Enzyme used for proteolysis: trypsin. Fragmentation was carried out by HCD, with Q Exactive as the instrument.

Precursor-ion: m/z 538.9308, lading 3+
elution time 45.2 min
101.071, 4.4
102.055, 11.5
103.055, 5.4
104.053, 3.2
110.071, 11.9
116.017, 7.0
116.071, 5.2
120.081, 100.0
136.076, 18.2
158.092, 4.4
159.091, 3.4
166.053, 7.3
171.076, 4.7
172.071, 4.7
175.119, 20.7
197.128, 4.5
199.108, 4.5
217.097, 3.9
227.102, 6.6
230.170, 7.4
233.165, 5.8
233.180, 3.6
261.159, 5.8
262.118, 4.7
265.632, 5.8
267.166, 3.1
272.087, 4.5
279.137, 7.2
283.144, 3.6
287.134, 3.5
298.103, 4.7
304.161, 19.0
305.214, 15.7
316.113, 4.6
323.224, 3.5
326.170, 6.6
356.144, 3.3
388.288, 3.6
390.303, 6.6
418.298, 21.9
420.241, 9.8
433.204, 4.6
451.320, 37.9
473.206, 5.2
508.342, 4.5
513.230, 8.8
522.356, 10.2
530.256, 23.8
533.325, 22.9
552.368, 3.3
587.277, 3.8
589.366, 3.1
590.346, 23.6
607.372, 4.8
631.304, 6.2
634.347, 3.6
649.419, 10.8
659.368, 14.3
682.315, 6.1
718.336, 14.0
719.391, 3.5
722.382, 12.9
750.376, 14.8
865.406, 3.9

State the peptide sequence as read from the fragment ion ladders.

With m/z 538.9308 and charge 3+, the precursor has a neutral mass of 1613.771 Da.

For the y series, read from the C-terminus and start from water plus a proton (19.018):
y1 175.119: +156.101 = R
y2 304.161: +129.042 = E
y3 433.204: +129.043 = E
y4 530.256: +97.052 = P
y5 631.304: +101.048 = T
y6 718.336: +87.032 = S
y7 865.406: +147.070 = F
From the last y ion to the whole peptide (MH+): 749.37 = a gap that this step does not resolve

Here is the b series, read from the N-terminus and starting from a proton (1.007):
b1 418.298: +417.291 = L/I with the terminal +304.21
b2 533.325: +115.027 = D
b3 590.346: +57.021 = G
b4 750.376: +160.030 = C(+57.02)

The spectrum is assigned to [+304.2071]-LDGC[+57.0215]FSTPEER, calculated mass 1613.768 Da. These steps cannot tell L from I.

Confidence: high
Assigned peaks: 175.119 = y1; 304.161 = y2; 433.204 = y3; 530.256 = y4; 265.632 = y4++; 631.304 = y5; 718.336 = y6; 865.406 = y7; 418.298 = b1; 533.325 = b2; 590.346 = b3; 750.376 = b4; 158.092 = y1-NH3; 287.134 = y2-NH3; 390.303 = a1; 722.382 = a4; 199.108 = internal-TP; 227.102 = internal-PE; 356.144 = internal-PEE; 102.055 = imm(E); 120.081 = imm(F); 305.214 = cleaved tag